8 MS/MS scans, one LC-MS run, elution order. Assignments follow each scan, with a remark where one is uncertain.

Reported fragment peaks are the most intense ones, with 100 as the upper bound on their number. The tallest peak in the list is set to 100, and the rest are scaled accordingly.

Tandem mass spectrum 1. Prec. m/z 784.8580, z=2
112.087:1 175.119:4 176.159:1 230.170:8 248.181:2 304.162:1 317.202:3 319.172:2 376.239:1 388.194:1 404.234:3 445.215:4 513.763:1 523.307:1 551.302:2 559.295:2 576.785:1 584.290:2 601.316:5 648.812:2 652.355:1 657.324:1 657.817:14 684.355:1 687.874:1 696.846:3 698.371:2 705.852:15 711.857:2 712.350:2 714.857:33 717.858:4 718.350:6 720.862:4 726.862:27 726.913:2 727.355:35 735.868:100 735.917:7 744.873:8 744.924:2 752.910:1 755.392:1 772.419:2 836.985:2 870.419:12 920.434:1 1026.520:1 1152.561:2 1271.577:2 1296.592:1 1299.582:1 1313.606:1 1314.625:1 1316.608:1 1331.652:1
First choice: [TMT6plex]-SSFFGDRGS[Phospho]GSR (confidence 98%)
Intensity explained: 46%; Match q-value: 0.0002; Protein: ATP-dependent RNA helicase DDX3X (Ddx3x, Q62167); Organism: Mus musculus; Neutral mass: 1567.701 Da; Order not shown by the fragments: G8-S9, G10-S11
Fragment annotation: y1+ +R = 175.119 | y3+ +GS = 319.172 | b1+ +[TMT6plex]-S = 317.202 | b2+ +S = 404.234 | b3+ +F = 551.302 | b4+ +F = 698.371 | b5+ +G = 755.392 | b6+ +D = 870.419 | b7+ +R = 1026.520 | b7++ = 513.763 | y4-H3PO4+ = 388.194 | y5-H3PO4+ = 445.215 | y6-H3PO4+ = 601.316 | y9-H3PO4+ = 920.434 | b9-H3PO4+ = 1152.561 | b9-H3PO4++ = 576.785 | b11-H3PO4++ = 648.812 | a2+ = 376.239 | a3+ = 523.307 | p-H3PO4++ = 735.868 | R-NH3 immonium = 112.087 | cleaved tag = 230.170

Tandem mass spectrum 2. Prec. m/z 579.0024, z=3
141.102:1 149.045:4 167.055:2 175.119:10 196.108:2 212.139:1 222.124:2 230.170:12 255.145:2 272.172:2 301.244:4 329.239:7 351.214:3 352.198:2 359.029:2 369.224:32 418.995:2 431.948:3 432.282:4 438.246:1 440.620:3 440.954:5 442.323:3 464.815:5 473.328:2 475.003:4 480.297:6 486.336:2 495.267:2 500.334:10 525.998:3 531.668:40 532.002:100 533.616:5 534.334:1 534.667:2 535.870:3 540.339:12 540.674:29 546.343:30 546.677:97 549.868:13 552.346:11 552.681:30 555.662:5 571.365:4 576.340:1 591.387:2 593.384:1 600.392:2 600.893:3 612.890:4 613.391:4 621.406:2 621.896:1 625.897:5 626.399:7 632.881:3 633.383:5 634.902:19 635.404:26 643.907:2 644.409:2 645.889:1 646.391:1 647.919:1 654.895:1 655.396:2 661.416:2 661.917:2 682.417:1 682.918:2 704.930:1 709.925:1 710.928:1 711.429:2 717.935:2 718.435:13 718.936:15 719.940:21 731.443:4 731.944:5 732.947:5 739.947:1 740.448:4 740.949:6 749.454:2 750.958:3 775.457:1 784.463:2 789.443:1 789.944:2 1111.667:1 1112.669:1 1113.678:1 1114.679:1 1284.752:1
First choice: [TMT6plex]-VIEK[TMT6plex]AVTS[Phospho]PPR (confidence 90%); [TMT6plex]-VIEK[TMT6plex]AVT[Phospho]SPPR (confidence 5%)
Intensity explained: 27%; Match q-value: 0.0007; Protein: Titin (Ttn, A2ASS6); Organism: Mus musculus; Neutral mass: 1733.985 Da; Order not shown by the fragments: none
Fragment annotation for the first candidate: y1+ +R = 175.119 | y2+ +P = 272.172 | y3+ +P = 369.224 | b1+ +[TMT6plex]-V = 329.239 | b2+ +I = 442.323 | b3+ +E = 571.365 | b4++ +K[TMT6plex] = 464.815 | b5++ +A = 500.334 | b6++ +V = 549.868 | b7++ +T = 600.392 | y2-NH3+ = 255.145 | y3-H2O+ = 351.214 | y3-NH3+ = 352.198 | y4-H3PO4+ = 438.246 | y10-H3PO4++ = 654.895 | b7-H2O++ = 591.387 | b8-H3PO4++ = 634.902 | a1+ = 301.244 | p-H3PO4+++ = 546.343 | cleaved tag = 230.170 | b7++ M+1 = 600.893 | b8-H3PO4++ M+1 = 635.404 | y10-H3PO4++ M+1 = 655.396

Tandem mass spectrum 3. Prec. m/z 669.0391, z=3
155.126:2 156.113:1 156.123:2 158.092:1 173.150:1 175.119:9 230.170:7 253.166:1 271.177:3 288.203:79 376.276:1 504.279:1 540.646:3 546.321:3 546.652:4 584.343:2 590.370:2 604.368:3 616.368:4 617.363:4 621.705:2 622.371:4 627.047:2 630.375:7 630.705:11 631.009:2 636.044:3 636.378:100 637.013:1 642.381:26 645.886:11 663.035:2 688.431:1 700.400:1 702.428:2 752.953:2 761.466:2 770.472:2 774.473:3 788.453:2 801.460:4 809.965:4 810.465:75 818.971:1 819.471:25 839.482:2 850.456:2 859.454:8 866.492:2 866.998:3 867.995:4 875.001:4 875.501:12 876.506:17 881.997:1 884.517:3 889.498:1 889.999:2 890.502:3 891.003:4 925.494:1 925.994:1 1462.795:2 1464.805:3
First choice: [TMT6plex]-C[Methylthio]NK[TMT6plex]K[TMT6plex]T[Phospho]LTDLR (confidence 99%)
Intensity explained: 61%; Protein: Titin (Ttn, A2ASS6); Organism: Mus musculus; Neutral mass: 2004.095 Da; Order not shown by the fragments: C1-K4, T7-D8
Fragment annotation: y1+ +R = 175.119 | y2+ +L = 288.203 | y4+ +TD = 504.279 | y5+ +L = 617.363 | b4++ = 604.368 | b8++ = 859.454 | y1-NH3+ = 158.092 | y2-NH3+ = 271.177 | y6-H3PO4+ = 700.400 | b5-H3PO4++ = 645.886 | b6-H3PO4++ = 702.428 | b7-H3PO4++ = 752.953 | b8-H3PO4++ = 810.465 | p-H3PO4+++ = 636.378 | p-H2O+++ = 663.035 | cleaved tag = 230.170

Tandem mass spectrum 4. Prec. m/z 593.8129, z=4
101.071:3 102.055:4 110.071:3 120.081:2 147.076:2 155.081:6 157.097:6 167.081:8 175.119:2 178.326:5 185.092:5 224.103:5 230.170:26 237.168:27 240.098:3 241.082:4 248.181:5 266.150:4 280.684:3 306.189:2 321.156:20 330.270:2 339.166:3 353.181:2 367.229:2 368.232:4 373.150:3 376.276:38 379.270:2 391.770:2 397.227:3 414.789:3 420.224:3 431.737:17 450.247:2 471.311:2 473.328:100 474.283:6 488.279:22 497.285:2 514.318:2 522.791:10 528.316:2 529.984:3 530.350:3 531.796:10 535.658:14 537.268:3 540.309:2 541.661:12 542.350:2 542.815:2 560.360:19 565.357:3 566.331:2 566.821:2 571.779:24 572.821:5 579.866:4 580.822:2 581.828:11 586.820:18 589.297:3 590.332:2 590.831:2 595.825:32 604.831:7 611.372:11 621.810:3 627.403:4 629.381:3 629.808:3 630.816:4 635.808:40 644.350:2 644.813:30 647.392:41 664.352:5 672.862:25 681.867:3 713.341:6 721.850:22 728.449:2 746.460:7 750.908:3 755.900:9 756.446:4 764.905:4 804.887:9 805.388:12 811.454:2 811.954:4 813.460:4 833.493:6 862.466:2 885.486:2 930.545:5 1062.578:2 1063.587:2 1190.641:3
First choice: [TMT6plex]-GK[TMT6plex]C[Methylthio]S[Phospho]LSQPGPSVSSPK[TMT6plex] (confidence 98%)
Intensity explained: 68%; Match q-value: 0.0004; Protein: Nesprin-1 (Syne1, Q6ZWR6); Organism: Mus musculus; Neutral mass: 2371.222 Da; Order not shown by the fragments: G1-C3, S4-L5, S6-Q7, P8-G9
Fragment annotation: y1+ +K[TMT6plex] = 376.276 | y2+ +P = 473.328 | y2++ = 237.168 | y3+ +S = 560.360 | y3++ = 280.684 | y4+ +S = 647.392 | y5+ +V = 746.460 | y6+ +S = 833.493 | y7+ +P = 930.545 | y9++ +PG = 542.815 | b3++ +[TMT6plex]-GK[TMT6plex]C[Methylthio] = 397.227 | b5++ +S[Phospho]L = 537.268 | b7++ +SQ = 644.813 | b9++ +PG = 721.850 | y3-H2O+ = 542.350 | y4-H2O+ = 629.381 | y5-H2O+ = 728.449 | b4-H3PO4+ = 862.466 | b4-H3PO4++ = 431.737 | b5-H3PO4++ = 488.279 | b6-H3PO4+ = 1062.578 | b6-H3PO4++ = 531.796 | b6-H2O++ = 571.779 | b7-H3PO4+ = 1190.641 | b7-H3PO4++ = 595.825 | b7-H2O++ = 635.808 | b8-H3PO4++ = 644.350 | b9-H3PO4++ = 672.862 | b9-NH3++ = 713.341 | b11-H3PO4++ = 764.905 | b11-H2O++ = 804.887 | PG internal = 155.081 | PS-CO internal = 157.097 | PS-H2O internal = 167.081 | PS internal = 185.092 | PGPS internal = 339.166 | Q immonium = 101.071 | cleaved tag = 230.170 | b11-H2O++ M+1 = 805.388 | b6-H3PO4+ M+1 = 1063.587

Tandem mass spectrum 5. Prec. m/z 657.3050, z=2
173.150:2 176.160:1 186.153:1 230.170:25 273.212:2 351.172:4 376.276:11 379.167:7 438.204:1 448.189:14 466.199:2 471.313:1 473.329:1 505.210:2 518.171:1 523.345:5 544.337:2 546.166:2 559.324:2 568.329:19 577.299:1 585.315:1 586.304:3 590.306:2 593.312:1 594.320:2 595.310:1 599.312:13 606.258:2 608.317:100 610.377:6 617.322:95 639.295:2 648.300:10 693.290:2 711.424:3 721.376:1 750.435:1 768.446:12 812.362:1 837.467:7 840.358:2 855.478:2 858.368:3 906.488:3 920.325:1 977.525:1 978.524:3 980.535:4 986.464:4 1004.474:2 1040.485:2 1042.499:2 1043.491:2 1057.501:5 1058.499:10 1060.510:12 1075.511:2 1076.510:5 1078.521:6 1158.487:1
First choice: [TMT6plex]-C[Methylthio]S[Phospho]GTSFK[TMT6plex] (confidence 99%)
Intensity explained: 49%; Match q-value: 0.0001; Protein: Titin (Ttn, A2ASS6); Organism: Mus musculus; Neutral mass: 1312.595 Da; Order not shown by the fragments: none
Fragment annotation: y1+ +K[TMT6plex] = 376.276 | y2+ +F = 523.345 | y3+ +S = 610.377 | y4+ +T = 711.424 | y5+ +G = 768.446 | b1+ +[TMT6plex]-C[Methylthio] = 379.167 | b2+ +S[Phospho] = 546.166 | y5-H2O+ = 750.435 | y6-H3PO4+ = 837.467 | b2-H3PO4+ = 448.189 | b3-H3PO4+ = 505.210 | b4-H3PO4+ = 606.258 | b5-H3PO4+ = 693.290 | b6-H3PO4+ = 840.358 | b6-H2O+ = 920.325 | a1+ = 351.172 | a2+ = 518.171 | p-H3PO4++ = 608.317 | p-H2O++ = 648.300 | cleaved tag = 230.170

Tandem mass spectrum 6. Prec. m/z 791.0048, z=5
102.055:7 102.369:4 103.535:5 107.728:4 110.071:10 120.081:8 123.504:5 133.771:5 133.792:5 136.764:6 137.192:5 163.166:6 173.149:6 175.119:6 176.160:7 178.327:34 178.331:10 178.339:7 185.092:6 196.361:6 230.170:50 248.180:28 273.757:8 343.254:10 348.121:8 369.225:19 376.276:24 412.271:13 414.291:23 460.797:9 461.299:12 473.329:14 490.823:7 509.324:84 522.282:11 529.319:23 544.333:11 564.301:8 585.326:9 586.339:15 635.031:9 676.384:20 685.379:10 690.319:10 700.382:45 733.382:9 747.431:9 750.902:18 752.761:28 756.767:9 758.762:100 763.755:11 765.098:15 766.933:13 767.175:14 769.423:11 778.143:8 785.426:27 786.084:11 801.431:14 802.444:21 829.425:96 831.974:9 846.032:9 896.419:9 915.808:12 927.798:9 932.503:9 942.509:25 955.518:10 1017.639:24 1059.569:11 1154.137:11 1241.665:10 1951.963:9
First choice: [TMT6plex]-IADGNEITTGTM[Oxidation]VSSIDSEK[TMT6plex]QDS[Phospho]PPPK[TMT6plex]PPR (confidence 35%); [TMT6plex]-IADGNEITTGTM[Oxidation]VS[Phospho]SIDSEK[TMT6plex]QDSPPPK[TMT6plex]PPR (confidence 10%); [TMT6plex]-IADGNEITTGTM[Oxidation]VSS[Phospho]IDSEK[TMT6plex]QDSPPPK[TMT6plex]PPR (confidence 10%); [TMT6plex]-IADGNEITTGTM[Oxidation]VSSIDS[Phospho]EK[TMT6plex]QDSPPPK[TMT6plex]PPR (confidence 10%); none of these (confidence 35%)
Neutral mass: 3949.988 Da
Fragment annotation for the first candidate: y1+ +R = 175.119 | y3+ +PP = 369.225 | y5++ +PK[TMT6plex] = 412.271 | y6++ +P = 460.797 | y7+ +P = 1017.639 | y7++ = 509.324 | b1+ +[TMT6plex]-I = 343.254 | b2+ +A = 414.291 | b3+ +D = 529.319 | b4+ +G = 586.339 | b5+ +N = 700.382 | b6+ +E = 829.425 | b7+ +I = 942.509 | a6+ = 801.431 | E immonium = 102.055 | cleaved tag = 230.170

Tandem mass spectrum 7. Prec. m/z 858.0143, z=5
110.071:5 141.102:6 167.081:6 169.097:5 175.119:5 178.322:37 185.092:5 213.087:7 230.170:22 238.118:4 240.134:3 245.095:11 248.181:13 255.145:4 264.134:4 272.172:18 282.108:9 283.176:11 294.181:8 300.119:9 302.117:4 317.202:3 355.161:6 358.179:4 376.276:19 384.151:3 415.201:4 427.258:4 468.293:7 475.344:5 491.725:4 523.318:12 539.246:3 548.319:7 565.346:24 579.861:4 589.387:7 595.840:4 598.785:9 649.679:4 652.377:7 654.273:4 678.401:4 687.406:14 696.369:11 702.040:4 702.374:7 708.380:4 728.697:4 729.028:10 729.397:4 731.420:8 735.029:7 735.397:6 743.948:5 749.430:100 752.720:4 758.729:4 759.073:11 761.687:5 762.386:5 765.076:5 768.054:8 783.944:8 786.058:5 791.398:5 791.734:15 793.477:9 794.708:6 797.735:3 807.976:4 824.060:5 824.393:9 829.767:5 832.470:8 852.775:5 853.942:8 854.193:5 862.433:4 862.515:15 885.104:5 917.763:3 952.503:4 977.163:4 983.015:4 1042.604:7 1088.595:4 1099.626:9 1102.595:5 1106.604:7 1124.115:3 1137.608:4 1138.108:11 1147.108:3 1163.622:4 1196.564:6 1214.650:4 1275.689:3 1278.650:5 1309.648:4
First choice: [TMT6plex]-SPLRTS[Phospho]LSSLRSEHSNGTVAPDS[Phospho]PAADGPM[Oxidation]LPSPPVPR (confidence 10%); [TMT6plex]-S[Phospho]PLRTSLSSLRSEHSNGTVAPDS[Phospho]PAADGPM[Oxidation]LPSPPVPR (confidence 10%); [TMT6plex]-SPLRT[Phospho]SLSSLRSEHSNGTVAPDS[Phospho]PAADGPM[Oxidation]LPSPPVPR (confidence 5%); [TMT6plex]-SPLRTSLSSLRSEHS[Phospho]NGTVAPDS[Phospho]PAADGPM[Oxidation]LPSPPVPR (confidence 5%); none of these (confidence 70%)
Neutral mass: 4285.035 Da
Fragment annotation for the first candidate: y1+ +R = 175.119 | y2+ +P = 272.172 | y4+ +PV = 468.293 | y5+ +P = 565.346 | y5++ = 283.176 | y6+ +S = 652.377 | y7+ +P = 749.430 | y8+ +L = 862.515 | y10+ +PM[Oxidation] = 1106.604 | y11+ +G = 1163.622 | y12+ +D = 1278.650 | b1+ +[TMT6plex]-S = 317.202 | y2-NH3+ = 255.145 | y5-NH3+ = 548.319 | y7-H2O+ = 731.420 | y10-CH4SO+ = 1042.604 | y10-H2O+ = 1088.595 | y11-CH4SO+ = 1099.626 | y12-CH4SO+ = 1214.650 | b6-H3PO4++ = 427.258 | b13-NH3++ = 853.942 | PAA internal = 240.134 | PPV internal = 294.181 | GPM[Oxidation] internal = 302.117 | PAAD internal = 355.161 | PM[Oxidation]L internal = 358.179 | GPM[Oxidation]L internal = 415.201 | H immonium = 110.071 | cleaved tag = 230.170

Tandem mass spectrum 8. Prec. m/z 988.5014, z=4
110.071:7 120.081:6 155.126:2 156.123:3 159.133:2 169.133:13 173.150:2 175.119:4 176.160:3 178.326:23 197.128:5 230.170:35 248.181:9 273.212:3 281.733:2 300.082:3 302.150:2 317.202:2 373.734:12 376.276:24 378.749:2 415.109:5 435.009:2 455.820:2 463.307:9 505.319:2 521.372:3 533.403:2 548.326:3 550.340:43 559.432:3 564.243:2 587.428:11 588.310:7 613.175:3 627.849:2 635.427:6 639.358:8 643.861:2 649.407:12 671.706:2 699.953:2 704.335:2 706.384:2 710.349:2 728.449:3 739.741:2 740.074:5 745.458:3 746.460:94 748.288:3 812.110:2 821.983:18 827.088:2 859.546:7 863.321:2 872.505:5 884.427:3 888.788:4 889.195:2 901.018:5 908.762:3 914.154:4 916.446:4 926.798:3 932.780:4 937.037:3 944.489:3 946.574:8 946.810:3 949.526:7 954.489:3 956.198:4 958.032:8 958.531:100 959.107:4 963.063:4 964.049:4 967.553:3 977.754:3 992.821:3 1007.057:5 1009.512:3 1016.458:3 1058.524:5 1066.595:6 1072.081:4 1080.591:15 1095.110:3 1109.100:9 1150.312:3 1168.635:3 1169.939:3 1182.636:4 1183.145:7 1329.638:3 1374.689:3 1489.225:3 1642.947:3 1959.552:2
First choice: [TMT6plex]-K[TMT6plex]PK[TMT6plex]VEEEDTGDPFGFDS[Phospho]DDESLPVSSK[TMT6plex] (confidence 95%)
Intensity explained: 70%; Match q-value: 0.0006; Protein: Wings apart-like protein homolog (Wapl, Q65Z40); Organism: Mus musculus; Neutral mass: 3949.976 Da; Order not shown by the fragments: P2-K3, V4-E5, E7-D8, D16-E20
Fragment annotation: y1+ +K[TMT6plex] = 376.276 | y2+ +S = 463.307 | y3+ +S = 550.340 | y4+ +V = 649.407 | y5+ +P = 746.460 | y5++ = 373.734 | y6+ +L = 859.546 | y7+ +S = 946.574 | b1+ +[TMT6plex]-K[TMT6plex] = 587.428 | b3++ +PK[TMT6plex] = 521.372 | b5++ +VE = 635.427 | b6++ +E = 699.953 | b8+ +ED = 1642.947 | b8++ = 821.983 | b8+++ = 548.326 | b9++ +T = 872.505 | b10++ +G = 901.018 | b11++ +D = 958.531 | b11+++ = 639.358 | b12++ +P = 1007.057 | b12+++ = 671.706 | b13++ +F = 1080.591 | b14++ +G = 1109.100 | b14+++ = 739.741 | b15++ +F = 1182.636 | y5-H2O+ = 728.449 | y11-H3PO4+ = 1374.689 | b11-H2O++ = 949.526 | b13-NH3++ = 1072.081 | a1+ = 559.432 | PV-CO internal = 169.133 | PV internal = 197.128 | PFG internal = 302.150 | PFGFD internal = 564.243 | F immonium = 120.081 | cleaved tag = 230.170 | b14+++ M+1 = 740.074 | b15++ M+1 = 1183.145

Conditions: Source species: Mus musculus. The study asks how the natural compound Corylin delays aging in mice, using proteome, phosphoproteome and lysine acetylome profiling of quadriceps, kidney and liver from male and female mice. Young, aged, and aged Corylin-treated mice are compared, with samples multiplexed by TMT 10-plex labeling alongside a pooled reference channel. These runs are the phosphoproteome part. The sample: strain: C57BL/6J; material: quadriceps muscle; extract: TiO2 phosphopeptide enrichment (acetyl-lysine flow-through); sex: male; mixed groups: young, aged, aged + Corylin, pooled reference. The sample was digested using trypsin. Note that the instrument was Orbitrap Fusion Lumos.